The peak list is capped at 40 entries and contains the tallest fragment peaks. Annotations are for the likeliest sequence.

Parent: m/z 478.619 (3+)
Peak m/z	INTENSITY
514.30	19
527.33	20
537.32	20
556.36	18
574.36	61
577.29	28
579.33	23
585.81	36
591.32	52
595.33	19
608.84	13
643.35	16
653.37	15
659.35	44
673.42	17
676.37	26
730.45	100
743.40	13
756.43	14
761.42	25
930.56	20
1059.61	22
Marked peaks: 574.36 [y5], 673.42 [y6 +V], 730.45 [y7 +G], 930.56 [y9 +SL], 1059.61 [y10 +E], 653.37 [y12^2+ +FV], 591.32 [b5], 761.42 [b7 +LG], 743.40 [b7-H2O]
Proposed peptide: KFVESLGVEKIGK
Reliability: 99%
Intensity explained: 52%; Bonds covered: 7 of 12; Order not fixed by the main ion series: F2-V3, E9-K13

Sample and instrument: organism=Arabidopsis thaliana. Sample details: strain: Col-0; time: 2.5 weeks growth; medium: soil, 16 hour photoperiod. enzyme=trypsin. Spectra from Q Exactive.